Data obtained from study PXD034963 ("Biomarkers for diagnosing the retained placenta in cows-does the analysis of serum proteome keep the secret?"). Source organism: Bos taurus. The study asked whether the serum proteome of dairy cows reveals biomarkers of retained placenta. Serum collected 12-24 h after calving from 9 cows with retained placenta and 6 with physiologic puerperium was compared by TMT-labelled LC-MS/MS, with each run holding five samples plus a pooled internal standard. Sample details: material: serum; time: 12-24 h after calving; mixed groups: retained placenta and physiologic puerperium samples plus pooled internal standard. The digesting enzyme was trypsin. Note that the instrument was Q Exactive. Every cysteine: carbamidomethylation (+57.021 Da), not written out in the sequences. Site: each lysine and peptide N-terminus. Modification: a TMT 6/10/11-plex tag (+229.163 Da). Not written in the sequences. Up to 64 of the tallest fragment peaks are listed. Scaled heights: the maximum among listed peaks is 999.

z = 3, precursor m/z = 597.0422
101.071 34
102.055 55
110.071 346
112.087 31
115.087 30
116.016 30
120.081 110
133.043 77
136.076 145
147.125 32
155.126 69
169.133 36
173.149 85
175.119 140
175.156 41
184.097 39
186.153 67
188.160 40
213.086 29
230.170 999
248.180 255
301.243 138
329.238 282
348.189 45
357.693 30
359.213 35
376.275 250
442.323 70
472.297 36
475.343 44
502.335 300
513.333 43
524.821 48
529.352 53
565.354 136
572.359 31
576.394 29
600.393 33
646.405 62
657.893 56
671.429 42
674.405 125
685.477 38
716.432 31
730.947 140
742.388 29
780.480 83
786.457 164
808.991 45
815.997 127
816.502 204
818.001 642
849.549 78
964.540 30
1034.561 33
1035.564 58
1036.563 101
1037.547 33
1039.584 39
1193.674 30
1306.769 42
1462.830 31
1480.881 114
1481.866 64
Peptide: VLSAADKGNVK (99%)
Mods: only the fixed ones
Theoretical neutral mass: 1788.1078 Da
Error: -1.7 ppm
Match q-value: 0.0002
Peak assignments:
230.170	tag ion
502.335	y5²⁺
329.238	b1
376.275	y1
786.457	b6
730.947	y10²⁺
301.243	a1
674.405	y9²⁺
442.323	b2
646.405	y4
657.893	b9²⁺
529.352	b3
475.343	y2
671.429	b5
600.393	b4
572.359	b7²⁺